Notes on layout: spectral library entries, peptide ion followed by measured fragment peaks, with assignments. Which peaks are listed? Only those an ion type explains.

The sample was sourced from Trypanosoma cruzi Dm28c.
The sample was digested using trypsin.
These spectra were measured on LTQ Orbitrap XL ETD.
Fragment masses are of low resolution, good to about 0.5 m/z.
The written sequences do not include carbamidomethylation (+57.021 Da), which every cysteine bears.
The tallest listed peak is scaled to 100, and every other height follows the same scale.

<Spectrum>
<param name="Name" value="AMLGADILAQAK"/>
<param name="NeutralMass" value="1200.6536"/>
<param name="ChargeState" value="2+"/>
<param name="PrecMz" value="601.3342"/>
<Mz>203.04 218.05 316.16 328.23 346.27 416.11 417.22 418.22 444.14 491.39 500.37 530.33 531.39 559.27 643.41 654.34 672.24 758.43 759.46 767.42 785.41 786.48 829.43 830.42 856.36 857.47 886.46 887.42 984.44 999.55 1000.52 1055.47</Mz>
<RelativeIntensity>8 5 5 4 8 5 35 5 8 4 100 28 7 9 14 5 15 37 13 4 18 5 20 4 10 4 55 27 8 32 16 4</RelativeIntensity>
<ann>"b2" "y2" "b3" "y3-H2O" "y3" "a5" "y4" "y4 M+1" "b5" "y10-H2O(2+)" "y10(2+)" "y5" "y5 M+1" "b6" "y6" "b7-H2O" "b7" "y7" "y7 M+1" "b8-H2O" "b8" "b8 M+1" "y8" "y8 M+1" "b9" "b9 M+1" "y9" "y9 M+1" "b10" "y10" "y10 M+1" "b11"</ann>
</Spectrum>
Chance of being right: 99%